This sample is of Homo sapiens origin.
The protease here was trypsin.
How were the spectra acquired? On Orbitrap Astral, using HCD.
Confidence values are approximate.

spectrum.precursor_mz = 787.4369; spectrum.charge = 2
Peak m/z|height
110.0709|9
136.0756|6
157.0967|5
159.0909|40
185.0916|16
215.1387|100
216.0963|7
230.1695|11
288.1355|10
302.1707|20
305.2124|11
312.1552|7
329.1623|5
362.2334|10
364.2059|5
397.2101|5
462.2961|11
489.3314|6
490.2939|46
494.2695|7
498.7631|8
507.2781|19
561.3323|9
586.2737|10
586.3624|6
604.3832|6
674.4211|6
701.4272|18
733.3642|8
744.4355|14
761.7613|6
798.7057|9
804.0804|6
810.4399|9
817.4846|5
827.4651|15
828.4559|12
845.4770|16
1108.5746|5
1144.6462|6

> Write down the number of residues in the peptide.
11 residues in total.

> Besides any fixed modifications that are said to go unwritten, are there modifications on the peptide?
Affirmative: a TMTpro tag on the N-terminus and citrullination on R4.

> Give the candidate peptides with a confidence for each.
[TMTpro]-GQPR[Deamidated]TWLQSPV
Confidence: 90%
Other candidates: none in contention

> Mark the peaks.
157.10 → SP-CO internal
159.09 → Imm-W
185.09 → SP internal
215.14 → y2
216.10 → QS internal
288.14 → TW internal
302.17 → y3
305.21 → intact tag
362.23 → b1
462.30 → a2
490.29 → b2
494.27 → y8²⁺
507.28 → b6-H2O²⁺
744.44 → b4
817.48 → a5
827.47 → b5-H2O
828.46 → b5-NH3
845.48 → b5
1144.65 → b7

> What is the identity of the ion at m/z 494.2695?
The peak at m/z 494.2695 comes from y8²⁺, that is, the last 8 residues (RTWLQSPV), charge 2+.

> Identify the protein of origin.
Rhotekin (RTKN, Q9BST9), residues 553 to 563.